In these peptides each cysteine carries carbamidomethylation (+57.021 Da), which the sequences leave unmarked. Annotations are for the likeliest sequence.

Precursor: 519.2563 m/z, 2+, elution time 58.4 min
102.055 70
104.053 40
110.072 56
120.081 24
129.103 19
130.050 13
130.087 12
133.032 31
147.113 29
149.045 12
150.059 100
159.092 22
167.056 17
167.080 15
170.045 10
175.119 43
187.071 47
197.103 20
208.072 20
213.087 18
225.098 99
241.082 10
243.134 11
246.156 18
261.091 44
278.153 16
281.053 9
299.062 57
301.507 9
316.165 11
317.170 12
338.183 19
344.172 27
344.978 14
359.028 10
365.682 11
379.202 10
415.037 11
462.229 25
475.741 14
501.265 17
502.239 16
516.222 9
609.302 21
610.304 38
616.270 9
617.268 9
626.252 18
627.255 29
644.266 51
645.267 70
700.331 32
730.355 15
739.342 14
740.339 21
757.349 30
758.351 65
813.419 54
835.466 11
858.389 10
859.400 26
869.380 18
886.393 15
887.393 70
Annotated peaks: Imm-M 104.053 | Imm-H 110.072 | Imm-F 120.081 | y1-H2O 129.103 | y1-NH3 130.087 | y1 147.113 | a2 197.103 | b2 225.098 | y2 278.153 | b3 338.183 | y3 379.202 | y8^2 475.741 | y6 700.331 | y7 813.419
What it could be:
- SHLSSFTMK, near certain
Molecular formula: C45H72N12O14S; Intensity explained: 26%; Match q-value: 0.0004; Observed mass: 1036.498 Da; Order not shown by the fragments: S4-F6

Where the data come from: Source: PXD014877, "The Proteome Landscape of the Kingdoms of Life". A survey of the proteomes of about 100 taxonomically diverse organisms from all kingdoms of life (bacteria, archaea, protists, fungi, plants, animals), measured with one standardized workflow using a microstructured chromatography column. Eukaryotic digests were split into 8 high-pH reversed-phase fractions, while prokaryotes were measured as single runs. The data are used to compare proteome composition across species and to train peptide property prediction. Experimental condition: organism: Gallus gallus; fraction: high-pH fraction 7. For digestion, trypsin was used. Instrument: Q Exactive, HCD.